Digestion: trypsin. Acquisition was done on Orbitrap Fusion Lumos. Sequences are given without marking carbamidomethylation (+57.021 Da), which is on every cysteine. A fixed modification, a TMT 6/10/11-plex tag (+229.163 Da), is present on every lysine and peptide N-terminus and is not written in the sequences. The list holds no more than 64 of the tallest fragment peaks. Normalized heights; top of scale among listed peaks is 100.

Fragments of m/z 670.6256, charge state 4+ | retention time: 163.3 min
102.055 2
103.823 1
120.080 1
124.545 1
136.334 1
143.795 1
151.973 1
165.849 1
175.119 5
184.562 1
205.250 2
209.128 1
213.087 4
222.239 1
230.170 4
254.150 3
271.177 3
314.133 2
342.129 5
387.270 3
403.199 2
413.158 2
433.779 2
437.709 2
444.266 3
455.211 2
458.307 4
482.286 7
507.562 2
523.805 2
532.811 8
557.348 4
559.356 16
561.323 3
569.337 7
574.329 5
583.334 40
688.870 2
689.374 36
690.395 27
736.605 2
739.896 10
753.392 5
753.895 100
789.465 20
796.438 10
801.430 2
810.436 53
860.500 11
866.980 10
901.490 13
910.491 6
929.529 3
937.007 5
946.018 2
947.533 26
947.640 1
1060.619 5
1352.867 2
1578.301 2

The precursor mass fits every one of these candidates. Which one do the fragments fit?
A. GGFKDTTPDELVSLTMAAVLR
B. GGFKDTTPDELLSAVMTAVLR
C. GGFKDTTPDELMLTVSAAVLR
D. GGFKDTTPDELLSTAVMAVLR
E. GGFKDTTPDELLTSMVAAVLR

Select B (GGFKDTTPDELLSAVMTAVLR). b and y ions matched: 10 for A, 18 for B, 10 for C, 14 for D and 12 for E.

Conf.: very strong
Interpreted peaks: {"102.055": "E immonium", "120.080": "F immonium", "175.119": "y_1", "213.087": "int(PD)", "230.170": "tag ion", "271.177": "y_2-17", "314.133": "int(TPD)", "342.129": "int(PDE)", "387.270": "y_3", "403.199": "int(AVMT)", "455.211": "int(PDEL)", "458.307": "y_4", "482.286": "b_5^2", "523.805": "b_6-18^2", "532.811": "b_6^2", "559.356": "y_5", "574.329": "b_7-18^2", "583.334": "b_7^2", "689.374": "b_9^2", "690.395": "y_6", "753.895": "b_10^2", "789.465": "y_7", "801.430": "b_11-18^2", "810.436": "b_11^2", "860.500": "y_8", "866.980": "b_12^2", "901.490": "b_13-18^2", "910.491": "b_13^2", "929.529": "y_9-18", "937.007": "b_14-18^2", "946.018": "b_14^2", "947.533": "y_9", "1060.619": "y_10"}